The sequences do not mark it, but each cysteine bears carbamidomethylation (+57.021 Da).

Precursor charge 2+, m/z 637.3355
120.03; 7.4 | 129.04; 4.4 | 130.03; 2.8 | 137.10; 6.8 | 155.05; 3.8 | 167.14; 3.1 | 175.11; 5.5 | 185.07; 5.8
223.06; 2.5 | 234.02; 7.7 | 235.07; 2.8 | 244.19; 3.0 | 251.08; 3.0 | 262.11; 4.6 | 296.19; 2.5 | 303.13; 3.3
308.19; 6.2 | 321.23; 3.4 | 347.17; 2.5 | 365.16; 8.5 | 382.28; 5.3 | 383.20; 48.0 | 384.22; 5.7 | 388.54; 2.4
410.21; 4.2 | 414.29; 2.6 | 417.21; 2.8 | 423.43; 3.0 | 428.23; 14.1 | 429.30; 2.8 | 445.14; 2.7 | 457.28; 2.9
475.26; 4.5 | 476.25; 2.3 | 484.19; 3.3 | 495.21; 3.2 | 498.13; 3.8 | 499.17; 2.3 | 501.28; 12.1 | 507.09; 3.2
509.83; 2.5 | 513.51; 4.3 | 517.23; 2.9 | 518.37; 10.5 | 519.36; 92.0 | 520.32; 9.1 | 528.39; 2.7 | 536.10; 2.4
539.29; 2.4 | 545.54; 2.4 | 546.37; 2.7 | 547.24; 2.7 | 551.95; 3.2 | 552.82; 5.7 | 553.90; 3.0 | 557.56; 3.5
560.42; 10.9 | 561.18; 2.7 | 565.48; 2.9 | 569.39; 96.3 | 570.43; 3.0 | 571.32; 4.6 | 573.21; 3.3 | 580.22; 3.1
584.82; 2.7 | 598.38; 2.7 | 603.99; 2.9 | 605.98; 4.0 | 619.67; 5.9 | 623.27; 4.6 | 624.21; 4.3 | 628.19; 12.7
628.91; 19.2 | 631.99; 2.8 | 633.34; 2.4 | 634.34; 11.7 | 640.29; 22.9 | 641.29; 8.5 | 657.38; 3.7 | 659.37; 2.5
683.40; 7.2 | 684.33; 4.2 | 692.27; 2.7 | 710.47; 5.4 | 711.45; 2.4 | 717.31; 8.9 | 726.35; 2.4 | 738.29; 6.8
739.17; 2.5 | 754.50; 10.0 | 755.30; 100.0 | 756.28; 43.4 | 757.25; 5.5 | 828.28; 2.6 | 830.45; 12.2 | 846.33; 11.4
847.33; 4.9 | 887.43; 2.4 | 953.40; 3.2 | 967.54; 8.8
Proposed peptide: NFR[Label:13C(6)15N(4)]PDDPTR[Label:13C(6)15N(4)]K[Label:13C(6)15N(2)]
Reliability: 0.99
Mods: a heavy SILAC label on R3, a heavy SILAC label on R9 and a heavy SILAC label on K10 | Theoretical neutral mass: 1272.6569 Da | Precursor error: -0.4 ppm | Matched intensity: 48% | Bond coverage: 6 of 9 | Protein match: Dynamin-2 (DNM2, P50570) | Position in protein: 316-325 | Residues the ladder does not order: N1-F2, P4-D5, P7-T8
Ions assigned: 120.03 immonium F; 137.10 y1-H2O+; 155.05 y1+; 234.02 a2+; 262.11 b2+; 321.23 y2+; 410.21 b3-H2O+; 428.23 b3+; 429.30 b3+ isotope; 501.28 y4-H2O+; 519.36 y4+; 520.32 y4+ isotope; 560.42 b9++; 623.27 b5-NH3+; 628.19 p-H2O++; 634.34 y5+; 640.29 b5+; 641.29 b5+ isotope; 738.29 b6-NH3+; 739.17 b6-NH3+ isotope; 755.30 b6+; 756.28 b6+ isotope; 846.33 y7+; 847.33 y7+ isotope; 953.40 b8+

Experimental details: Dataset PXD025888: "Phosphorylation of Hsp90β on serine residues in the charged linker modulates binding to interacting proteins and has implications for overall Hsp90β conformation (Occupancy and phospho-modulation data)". The sample originates from Homo sapiens. The data come from Orbitrap Fusion. Expect fragment mass errors of up to 0.5 m/z.